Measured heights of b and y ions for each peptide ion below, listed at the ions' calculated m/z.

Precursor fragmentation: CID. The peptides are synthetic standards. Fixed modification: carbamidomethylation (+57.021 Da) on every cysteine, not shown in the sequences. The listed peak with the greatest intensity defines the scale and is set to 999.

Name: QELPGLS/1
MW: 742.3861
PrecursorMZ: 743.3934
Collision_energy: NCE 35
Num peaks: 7
258.108 40 b2
371.193 120 b3
373.208 999 y4
468.245 20 b4
486.292 190 y5
525.267 30 b5
638.351 549 b6

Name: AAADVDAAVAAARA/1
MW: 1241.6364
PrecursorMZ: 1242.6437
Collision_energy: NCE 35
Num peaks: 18
428.214 20 b5
459.267 20 y5
543.241 10 b6
558.336 20 y6
614.278 20 b7
629.373 130 y7
685.315 30 b8
700.410 929 y8
784.384 30 b9
815.437 30 y9
855.421 30 b10
914.505 999 y10
926.458 30 b11
997.495 20 b12
1029.532 50 y11
1100.569 60 y12
1153.596 260 b13
1171.607 400 y13

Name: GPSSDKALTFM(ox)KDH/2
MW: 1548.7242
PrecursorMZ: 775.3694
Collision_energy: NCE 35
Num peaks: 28
271.104 100 y2
329.146 12 b4
399.199 50 y3
444.173 187 b5
546.234 112 y4
553.787 125 y9²⁺
572.267 175 b6
576.274 12 b11²⁺
611.300 37 y10²⁺
640.321 37 b12²⁺
643.305 175 b7
654.816 125 y11²⁺
693.302 250 y5
698.332 999 y12²⁺
746.859 87 y13²⁺
756.389 325 b8
794.350 275 y6
857.436 225 b9
907.434 187 y7
978.471 287 y8
1004.505 175 b10
1106.566 287 y9
1151.540 112 b11
1221.593 25 y10
1279.635 162 b12
1308.625 25 y11
1394.662 400 b13
1395.657 287 y12